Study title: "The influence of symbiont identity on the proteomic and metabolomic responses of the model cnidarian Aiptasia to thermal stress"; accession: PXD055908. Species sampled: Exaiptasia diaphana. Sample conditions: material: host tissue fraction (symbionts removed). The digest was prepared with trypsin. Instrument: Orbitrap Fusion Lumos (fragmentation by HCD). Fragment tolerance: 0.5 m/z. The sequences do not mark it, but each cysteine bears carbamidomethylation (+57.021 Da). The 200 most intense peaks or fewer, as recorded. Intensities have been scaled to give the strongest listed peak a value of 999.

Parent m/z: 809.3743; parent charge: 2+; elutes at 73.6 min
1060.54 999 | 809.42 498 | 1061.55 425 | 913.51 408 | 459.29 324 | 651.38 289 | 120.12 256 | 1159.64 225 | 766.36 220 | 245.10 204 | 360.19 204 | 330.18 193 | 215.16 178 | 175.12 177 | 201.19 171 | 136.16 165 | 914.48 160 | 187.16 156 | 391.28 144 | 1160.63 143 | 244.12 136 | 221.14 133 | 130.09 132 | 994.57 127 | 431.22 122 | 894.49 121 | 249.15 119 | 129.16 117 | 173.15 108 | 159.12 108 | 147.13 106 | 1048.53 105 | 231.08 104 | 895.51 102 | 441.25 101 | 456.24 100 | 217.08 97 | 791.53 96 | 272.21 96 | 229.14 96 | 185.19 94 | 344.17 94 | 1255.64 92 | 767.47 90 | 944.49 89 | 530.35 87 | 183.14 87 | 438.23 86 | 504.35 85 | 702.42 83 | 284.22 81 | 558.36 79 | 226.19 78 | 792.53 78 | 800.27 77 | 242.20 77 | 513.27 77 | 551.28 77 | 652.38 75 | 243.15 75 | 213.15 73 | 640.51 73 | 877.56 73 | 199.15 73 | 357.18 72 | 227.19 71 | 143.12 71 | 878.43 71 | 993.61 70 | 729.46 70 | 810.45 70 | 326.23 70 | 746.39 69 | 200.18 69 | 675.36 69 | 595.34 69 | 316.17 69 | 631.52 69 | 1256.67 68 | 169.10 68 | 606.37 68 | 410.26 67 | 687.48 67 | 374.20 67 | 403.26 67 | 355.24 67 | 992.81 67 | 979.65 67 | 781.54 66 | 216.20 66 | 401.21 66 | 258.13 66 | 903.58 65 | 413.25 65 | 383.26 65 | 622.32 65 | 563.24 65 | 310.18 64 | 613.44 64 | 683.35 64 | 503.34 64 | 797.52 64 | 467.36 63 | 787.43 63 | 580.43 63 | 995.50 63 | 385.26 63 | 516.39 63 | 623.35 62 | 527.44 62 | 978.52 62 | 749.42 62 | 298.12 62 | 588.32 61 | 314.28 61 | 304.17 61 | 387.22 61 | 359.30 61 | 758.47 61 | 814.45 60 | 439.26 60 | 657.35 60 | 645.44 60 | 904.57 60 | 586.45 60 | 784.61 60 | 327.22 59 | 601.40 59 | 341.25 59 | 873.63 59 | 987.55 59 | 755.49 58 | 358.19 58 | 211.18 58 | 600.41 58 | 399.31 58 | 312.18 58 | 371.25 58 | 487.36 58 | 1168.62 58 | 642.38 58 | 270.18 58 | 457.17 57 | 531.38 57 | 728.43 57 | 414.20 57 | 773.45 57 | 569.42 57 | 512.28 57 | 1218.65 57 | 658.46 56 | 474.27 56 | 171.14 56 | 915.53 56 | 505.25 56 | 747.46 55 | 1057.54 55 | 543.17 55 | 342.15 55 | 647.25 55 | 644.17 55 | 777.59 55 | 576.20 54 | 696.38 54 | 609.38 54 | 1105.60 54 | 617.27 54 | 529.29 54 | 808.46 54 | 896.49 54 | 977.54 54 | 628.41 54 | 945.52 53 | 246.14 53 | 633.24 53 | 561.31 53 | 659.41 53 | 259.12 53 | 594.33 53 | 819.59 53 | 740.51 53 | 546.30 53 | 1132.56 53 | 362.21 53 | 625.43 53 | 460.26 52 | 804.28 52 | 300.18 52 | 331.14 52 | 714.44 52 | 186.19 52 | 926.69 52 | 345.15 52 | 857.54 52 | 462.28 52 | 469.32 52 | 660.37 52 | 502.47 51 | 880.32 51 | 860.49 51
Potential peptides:
1. VDDEVFFDFISER 99%
Mods: none | Elemental formula: C74H104N16O25 | Mass error: -1.1 ppm | Cleavages seen: 11 of 12 | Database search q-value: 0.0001 | Order not shown by the fragments: V1-D2
Labelled peaks: Imm-F at 120.12 | y1 at 175.12 | a2 at 187.16 | b2 at 215.16 | y2 at 304.17 | b3-H2O at 312.18 | b3 at 330.18 | y3 at 391.28 | a4 at 431.22 | b4-H2O at 441.25 | b4 at 459.29 | b4 iso1 at 460.26 | y4 at 504.35 | a5 at 530.35 | b5 at 558.36 | y5 at 651.38 | y5 iso1 at 652.38 | y11²⁺ at 702.42 | y6-NH3 at 749.42 | y6 at 766.36 | y6 iso1 at 767.47 | y7 at 913.51 | y7 iso1 at 914.48 | y8 at 1060.54 | y8 iso1 at 1061.55 | y9 at 1159.64 | y9 iso1 at 1160.63